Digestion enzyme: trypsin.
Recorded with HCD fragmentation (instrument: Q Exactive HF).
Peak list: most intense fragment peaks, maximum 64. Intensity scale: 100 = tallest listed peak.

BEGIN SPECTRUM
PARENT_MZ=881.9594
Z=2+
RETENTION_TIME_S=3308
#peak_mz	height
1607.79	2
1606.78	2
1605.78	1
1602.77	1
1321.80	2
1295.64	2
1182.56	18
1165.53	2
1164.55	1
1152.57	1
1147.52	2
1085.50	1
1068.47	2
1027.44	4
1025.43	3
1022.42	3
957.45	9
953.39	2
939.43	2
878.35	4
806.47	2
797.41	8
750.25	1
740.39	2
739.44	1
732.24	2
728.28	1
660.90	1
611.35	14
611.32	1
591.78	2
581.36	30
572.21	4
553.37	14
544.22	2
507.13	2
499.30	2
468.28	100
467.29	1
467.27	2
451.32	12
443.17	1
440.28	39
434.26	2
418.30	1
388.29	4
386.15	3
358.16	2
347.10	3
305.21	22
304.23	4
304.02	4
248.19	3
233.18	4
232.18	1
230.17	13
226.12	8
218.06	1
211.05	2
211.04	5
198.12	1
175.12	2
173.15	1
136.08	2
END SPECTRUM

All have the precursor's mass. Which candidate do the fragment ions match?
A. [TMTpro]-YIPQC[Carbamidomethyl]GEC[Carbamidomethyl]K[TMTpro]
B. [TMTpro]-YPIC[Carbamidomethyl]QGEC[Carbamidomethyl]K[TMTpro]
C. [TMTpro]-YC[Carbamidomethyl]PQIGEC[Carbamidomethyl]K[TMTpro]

[TMTpro]-YIPQC[Carbamidomethyl]GEC[Carbamidomethyl]K[TMTpro] (A). Ion types: b and y; matched: 13 for A, 8 for B and 7 for C.

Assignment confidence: 0.99
Assignments: immonium Y at 136.08, PQ-28 internal at 198.12, C[Carbamidomethyl]G internal at 218.06, PQ internal at 226.12, tag ion at 305.21, C[Carbamidomethyl]GE internal at 347.10, PQC[Carbamidomethyl] internal at 386.15, a1 at 440.28, PQC[Carbamidomethyl]G internal at 443.17, y1 at 451.32, b1 at 468.28, C[Carbamidomethyl]GEC[Carbamidomethyl] internal at 507.13, a2 at 553.37, PQC[Carbamidomethyl]GE internal at 572.21, b2 at 581.36, y7^2 at 591.78, y2 at 611.35, PQC[Carbamidomethyl]GEC[Carbamidomethyl] internal at 732.24, y3 at 740.39, y4 at 797.41, b4 at 806.47, y5-18 at 939.43, y5 at 957.45, y6-17 at 1068.47, y6 at 1085.50, b7 at 1152.57, y7-18 at 1164.55, y7-17 at 1165.53, y7 at 1182.56, y8 at 1295.64